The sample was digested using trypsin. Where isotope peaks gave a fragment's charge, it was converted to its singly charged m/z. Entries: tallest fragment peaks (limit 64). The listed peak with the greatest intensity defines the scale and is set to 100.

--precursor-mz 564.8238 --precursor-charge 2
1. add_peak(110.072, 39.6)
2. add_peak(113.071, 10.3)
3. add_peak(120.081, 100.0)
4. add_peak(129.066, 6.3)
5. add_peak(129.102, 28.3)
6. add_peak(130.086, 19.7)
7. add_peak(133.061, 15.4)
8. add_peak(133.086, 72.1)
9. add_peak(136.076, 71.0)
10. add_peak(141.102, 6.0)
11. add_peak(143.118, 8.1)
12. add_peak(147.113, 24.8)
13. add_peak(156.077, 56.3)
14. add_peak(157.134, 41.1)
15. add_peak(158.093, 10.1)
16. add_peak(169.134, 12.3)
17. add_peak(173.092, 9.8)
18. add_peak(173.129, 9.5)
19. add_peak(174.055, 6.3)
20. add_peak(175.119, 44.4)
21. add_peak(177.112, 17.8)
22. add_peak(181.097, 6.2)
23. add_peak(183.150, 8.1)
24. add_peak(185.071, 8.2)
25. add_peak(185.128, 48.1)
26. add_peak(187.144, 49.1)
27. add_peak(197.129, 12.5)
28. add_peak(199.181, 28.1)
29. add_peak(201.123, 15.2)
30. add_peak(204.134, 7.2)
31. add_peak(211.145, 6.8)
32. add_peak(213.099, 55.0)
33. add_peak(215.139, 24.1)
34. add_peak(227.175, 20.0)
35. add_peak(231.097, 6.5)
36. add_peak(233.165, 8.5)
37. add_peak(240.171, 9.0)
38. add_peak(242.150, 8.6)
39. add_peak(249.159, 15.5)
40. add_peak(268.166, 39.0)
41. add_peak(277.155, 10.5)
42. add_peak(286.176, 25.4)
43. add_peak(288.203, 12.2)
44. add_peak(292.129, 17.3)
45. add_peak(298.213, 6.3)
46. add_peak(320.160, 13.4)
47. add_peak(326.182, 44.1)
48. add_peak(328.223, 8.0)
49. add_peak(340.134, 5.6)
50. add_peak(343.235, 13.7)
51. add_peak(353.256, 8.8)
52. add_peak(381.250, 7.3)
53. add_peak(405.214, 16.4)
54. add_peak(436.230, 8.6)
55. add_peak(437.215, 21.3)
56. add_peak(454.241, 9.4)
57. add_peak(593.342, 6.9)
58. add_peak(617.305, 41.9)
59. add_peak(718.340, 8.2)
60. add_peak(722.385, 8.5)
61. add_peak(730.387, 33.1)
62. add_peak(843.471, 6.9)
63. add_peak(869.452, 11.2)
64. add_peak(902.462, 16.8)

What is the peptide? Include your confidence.
LATLLYQLGH
Match probability: 0.99
Other candidates: -

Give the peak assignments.
imm. H: 110.072
imm. Y: 136.076
y1: 156.077
a2: 157.134
internal AT: 173.092
b2: 185.128
internal TL-28: 187.144
internal TL-18: 197.129
internal LL-28: 199.181
y2: 213.099
internal TL: 215.139
internal LL: 227.175
internal QL: 242.150
internal LY-28: 249.159
b3-18: 268.166
internal LY: 277.155
b3: 286.176
internal YQ: 292.129
y3: 326.182
internal TLL: 328.223
b4-18: 381.250
internal LYQ: 405.214
y4-18: 436.230
y4-17: 437.215
y4: 454.241
y5: 617.305
y6: 730.387
y7: 843.471

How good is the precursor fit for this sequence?
The m/z should be 564.8242 in theory, so the error is -0.8 ppm.

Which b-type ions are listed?
b2 and b3.

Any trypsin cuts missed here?
Missed cleavages: none.

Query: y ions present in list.
y1, y2, y3, y4, y5, y6 and y7.